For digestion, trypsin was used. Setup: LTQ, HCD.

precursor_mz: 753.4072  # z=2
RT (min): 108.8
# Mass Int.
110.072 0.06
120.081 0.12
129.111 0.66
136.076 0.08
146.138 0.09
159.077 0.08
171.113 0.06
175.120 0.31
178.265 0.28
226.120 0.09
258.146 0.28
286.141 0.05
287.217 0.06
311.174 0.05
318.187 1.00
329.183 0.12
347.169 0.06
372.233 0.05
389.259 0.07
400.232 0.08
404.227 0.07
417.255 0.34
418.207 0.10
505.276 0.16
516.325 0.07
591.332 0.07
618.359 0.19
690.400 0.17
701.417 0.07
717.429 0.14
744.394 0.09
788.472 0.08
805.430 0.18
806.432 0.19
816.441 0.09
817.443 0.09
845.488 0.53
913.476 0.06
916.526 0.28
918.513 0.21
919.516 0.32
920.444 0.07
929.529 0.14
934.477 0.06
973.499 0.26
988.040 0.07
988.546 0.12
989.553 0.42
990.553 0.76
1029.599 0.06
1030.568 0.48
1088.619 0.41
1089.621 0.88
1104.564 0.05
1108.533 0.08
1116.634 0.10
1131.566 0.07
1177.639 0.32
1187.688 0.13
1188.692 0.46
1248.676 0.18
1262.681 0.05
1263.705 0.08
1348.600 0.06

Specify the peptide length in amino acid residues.
15 residues.

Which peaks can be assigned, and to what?
m/z 175.120: y1 +R
m/z 404.227: y3 +TQ
m/z 505.276: y4 +T
m/z 618.359: y5 +I
m/z 717.429: y6 +V
m/z 788.472: y7 +A
m/z 845.488: y8 +G
m/z 916.526: y9 +A
m/z 1030.568: y10 +N
m/z 1177.639: y11 +F
m/z 1248.676: y12 +A
m/z 159.077: b2 +SA
m/z 258.146: b3 +V
m/z 329.183: b4 +A
m/z 311.174: b4-H2O
m/z 120.081: imm(F)

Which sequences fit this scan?
SAVAFNAGAVITTQR
Assignment confidence: very strong, 99%
Lower-ranked matches: none close

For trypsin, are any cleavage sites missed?
No missed sites.

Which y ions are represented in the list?
y1, y3, y4, y5, y6, y7, y8, y9, y10, y11 and y12.